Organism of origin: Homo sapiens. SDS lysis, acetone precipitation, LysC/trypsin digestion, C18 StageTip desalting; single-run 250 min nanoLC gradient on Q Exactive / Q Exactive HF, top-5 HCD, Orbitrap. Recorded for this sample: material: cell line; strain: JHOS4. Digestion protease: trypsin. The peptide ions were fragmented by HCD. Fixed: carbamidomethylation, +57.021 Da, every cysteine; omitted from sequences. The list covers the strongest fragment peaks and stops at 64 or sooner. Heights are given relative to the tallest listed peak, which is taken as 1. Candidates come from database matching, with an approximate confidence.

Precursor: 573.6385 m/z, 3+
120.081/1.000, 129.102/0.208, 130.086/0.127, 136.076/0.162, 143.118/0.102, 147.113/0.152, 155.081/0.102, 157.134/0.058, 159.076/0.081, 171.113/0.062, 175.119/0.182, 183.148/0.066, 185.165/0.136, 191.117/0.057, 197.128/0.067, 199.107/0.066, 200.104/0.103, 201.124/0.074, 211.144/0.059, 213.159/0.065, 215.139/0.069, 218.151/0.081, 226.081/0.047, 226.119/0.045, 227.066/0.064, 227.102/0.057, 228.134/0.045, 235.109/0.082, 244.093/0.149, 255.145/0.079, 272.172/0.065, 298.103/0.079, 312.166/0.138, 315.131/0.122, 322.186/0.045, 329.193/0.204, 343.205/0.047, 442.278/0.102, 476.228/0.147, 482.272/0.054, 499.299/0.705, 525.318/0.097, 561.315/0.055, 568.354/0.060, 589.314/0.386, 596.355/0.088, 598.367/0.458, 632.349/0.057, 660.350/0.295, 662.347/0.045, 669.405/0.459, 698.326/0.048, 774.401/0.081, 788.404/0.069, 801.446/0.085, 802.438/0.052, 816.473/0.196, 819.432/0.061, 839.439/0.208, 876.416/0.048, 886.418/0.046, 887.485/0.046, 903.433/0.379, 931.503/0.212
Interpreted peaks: 175.119 y1 +R, 272.172 y2 +P, 329.193 y3 +G, 442.278 y4 +L, 499.299 y5 +G, 598.367 y6 +V, 669.405 y7 +A, 816.473 y8 +F, 931.503 y9 +D, 476.228 b4, 589.314 b5 +L, 660.350 b6 +A, 788.404 b7 +Q, 903.433 b8 +D, 255.145 y2-17, 312.166 y3-17, 482.272 y5-17, 525.318 b5-64, 596.355 b6-64, 839.439 b8-64, 561.315 a5, 143.118 int. AV-28, 155.081 int. GP, 171.113 int. AV, 200.104 int. AQ, 228.134 int. AVG, 244.093 int. QD, 315.131 int. AQD, 120.081 imm(F)
Putative peptide: RM(+15.99)TALAQDFAVGLGPR
Est. probability: 99%
Alternative assignments: -
Mods: oxidation on M2 | Share of listed intensity explained: 70% | Source protein: Carnitine O-palmitoyltransferase 1, liver isoform (CPT1A, P50416) | Protein positions: 201-216 | Protein's organism: Homo sapiens | Residues the ladder does not order: R1-A4